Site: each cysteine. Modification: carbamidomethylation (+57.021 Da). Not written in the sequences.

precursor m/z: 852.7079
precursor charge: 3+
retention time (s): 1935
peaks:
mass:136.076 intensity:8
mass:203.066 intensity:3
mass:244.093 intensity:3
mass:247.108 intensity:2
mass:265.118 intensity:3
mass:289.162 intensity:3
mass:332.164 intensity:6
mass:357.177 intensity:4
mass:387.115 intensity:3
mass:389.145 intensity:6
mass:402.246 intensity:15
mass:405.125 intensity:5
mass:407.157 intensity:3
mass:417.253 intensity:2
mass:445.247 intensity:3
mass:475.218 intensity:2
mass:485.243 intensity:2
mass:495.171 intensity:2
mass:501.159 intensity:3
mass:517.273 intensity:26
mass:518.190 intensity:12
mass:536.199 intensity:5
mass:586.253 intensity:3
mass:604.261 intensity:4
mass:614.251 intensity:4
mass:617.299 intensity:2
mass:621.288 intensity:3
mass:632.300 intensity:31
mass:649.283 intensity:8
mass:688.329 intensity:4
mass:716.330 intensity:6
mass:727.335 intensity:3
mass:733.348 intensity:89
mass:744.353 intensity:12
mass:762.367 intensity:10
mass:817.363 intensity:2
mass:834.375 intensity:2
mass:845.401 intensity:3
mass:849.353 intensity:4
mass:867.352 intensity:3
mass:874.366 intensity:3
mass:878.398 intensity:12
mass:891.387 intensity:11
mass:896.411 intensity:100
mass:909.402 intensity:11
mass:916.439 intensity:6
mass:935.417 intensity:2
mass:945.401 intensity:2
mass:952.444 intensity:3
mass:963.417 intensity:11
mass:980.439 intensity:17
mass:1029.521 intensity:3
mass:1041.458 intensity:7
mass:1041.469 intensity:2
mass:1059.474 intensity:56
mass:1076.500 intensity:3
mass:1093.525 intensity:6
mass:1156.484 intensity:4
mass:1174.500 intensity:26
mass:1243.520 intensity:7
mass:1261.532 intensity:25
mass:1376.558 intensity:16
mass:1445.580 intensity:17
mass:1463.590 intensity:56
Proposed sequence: EYNELLM[Oxidation]AISDSDYYTDDINR
How sure: 0.99
Mods: oxidation on M7; Chemical formula: C109H162N26O43S; Calculated monoisotopic mass: 2555.1010 Da; Share of listed intensity explained: 91%; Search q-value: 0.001; Source protein: Exostosin-2 (EXT2, Q93063); Protein positions: 129-149; Taxon: Homo sapiens
Fragment matches: 289.162 y2, 402.246 y3, 517.273 y4, 632.300 y5, 733.348 y6, 896.411 y7, 1059.474 y8, 1174.500 y9, 1261.532 y10, 1376.558 y11, 1463.590 y12, 407.157 b3, 536.199 b4, 649.283 b5, 762.367 b6, 909.402 b7, 980.439 b8, 1093.525 b9, 878.398 y7-H2O, 1041.469 y8-H2O, 1156.484 y9-H2O, 1243.520 y10-H2O, 1445.580 y12-H2O, 389.145 b3-H2O, 518.190 b4-H2O, 744.353 b6-H2O, 845.401 b7-CH4SO, 891.387 b7-H2O, 916.439 b8-CH4SO, 963.417 b8-NH3, 1029.521 b9-CH4SO, 1076.500 b9-NH3, 265.118 a2, 621.288 a5, 952.444 a8, 203.066 int(SD), 244.093 int(NE), 332.164 int(LM[Oxidation]A), 357.177 int(NEL), 405.125 int(SDSD), 445.247 int(LLM[Oxidation]A), 495.171 int(YTDD), 136.076 Imm-Y

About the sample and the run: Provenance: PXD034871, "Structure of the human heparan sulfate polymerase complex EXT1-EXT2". Species of origin: Homo sapiens. Quality control of a purified recombinant human EXT1-EXT2 heparan sulfate polymerase complex, secreted from FreeStyle 293-F cells, before cryo-EM structure determination. A single proteomic run of the purified protein was made to confirm its composition. Experimental condition: strain: FreeStyle 293-F; material: purified recombinant protein complex (EXT1-EXT2); genotype: co-expression of N-terminally truncated EXT1 and EXT2 (His-tagged, secreted); extract: in-gel trypsin digest. Proteins were subjected to digestion with trypsin. Data were collected on Q Exactive.